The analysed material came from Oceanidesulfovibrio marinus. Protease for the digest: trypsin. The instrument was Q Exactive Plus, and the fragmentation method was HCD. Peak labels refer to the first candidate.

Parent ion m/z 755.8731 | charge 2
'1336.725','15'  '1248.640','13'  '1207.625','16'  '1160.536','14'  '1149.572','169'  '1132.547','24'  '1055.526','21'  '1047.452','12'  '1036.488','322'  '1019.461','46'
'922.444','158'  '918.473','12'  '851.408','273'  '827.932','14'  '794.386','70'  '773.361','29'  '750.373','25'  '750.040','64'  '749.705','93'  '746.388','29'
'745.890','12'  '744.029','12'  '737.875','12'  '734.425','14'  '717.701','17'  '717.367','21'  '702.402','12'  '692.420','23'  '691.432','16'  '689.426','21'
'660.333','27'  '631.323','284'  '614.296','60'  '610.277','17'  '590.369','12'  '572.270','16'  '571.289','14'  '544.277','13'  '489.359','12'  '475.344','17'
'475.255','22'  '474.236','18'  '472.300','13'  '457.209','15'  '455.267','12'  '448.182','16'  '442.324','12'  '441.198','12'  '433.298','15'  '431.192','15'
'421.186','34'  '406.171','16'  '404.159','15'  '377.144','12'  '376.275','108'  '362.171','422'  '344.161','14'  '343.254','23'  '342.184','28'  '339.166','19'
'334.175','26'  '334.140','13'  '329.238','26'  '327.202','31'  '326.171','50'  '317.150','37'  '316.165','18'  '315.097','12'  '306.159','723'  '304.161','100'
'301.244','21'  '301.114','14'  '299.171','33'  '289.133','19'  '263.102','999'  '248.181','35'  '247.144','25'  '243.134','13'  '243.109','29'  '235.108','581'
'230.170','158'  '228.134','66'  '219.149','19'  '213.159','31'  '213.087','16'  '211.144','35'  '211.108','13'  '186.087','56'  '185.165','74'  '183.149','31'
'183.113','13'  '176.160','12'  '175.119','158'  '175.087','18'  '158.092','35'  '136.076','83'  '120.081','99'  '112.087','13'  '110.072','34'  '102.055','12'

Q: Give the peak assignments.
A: 175.119 is y1+, 306.159 is y2+, 421.186 is y3+, 631.323 is y5+, 794.386 is y6+, 851.408 is y7+, 922.444 is y8+, 1036.488 is y9+, 1149.572 is y10+, 1248.640 is y11+, 263.102 is b2+, 362.171 is b3+, 475.255 is b4+, 660.333 is b6+, 158.092 is y1-NH3+, 289.133 is y2-NH3+, 404.159 is y3-NH3+, 614.296 is y5-NH3+, 1019.461 is y9-NH3+, 1132.547 is y10-NH3+, 344.161 is b3-H2O+, 571.289 is b5-H2O+, 572.270 is b5-NH3+, 235.108 is a2+, 334.175 is a3+, 183.149 is internal PL-CO, 185.165 is internal VI-CO, 186.087 is internal NA, 211.144 is internal PL, 213.159 is internal VI, 219.149 is internal FV-CO, 228.134 is internal IN, 243.109 is internal NAG, 247.144 is internal FV, 299.171 is internal INA, 326.171 is internal PLD, 327.202 is internal VIN, 406.171 is internal NAGY, 457.209 is internal PLDM, 112.087 is immonium R-NH3, 120.081 is immonium F, 136.076 is immonium Y

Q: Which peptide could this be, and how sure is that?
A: DFVINAGYPLDMR, probability 99%

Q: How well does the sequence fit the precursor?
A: The calculated value is m/z 755.8716, and the resulting error is +2.0 ppm.

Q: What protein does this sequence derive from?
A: sulfate adenylyltransferase (sat, A0A6P1ZKR7), residues 265 to 277.

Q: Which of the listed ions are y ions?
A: y1, y2, y3, y5, y6, y7, y8, y9, y10 and y11.

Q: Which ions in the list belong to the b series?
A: b2, b3, b4 and b6.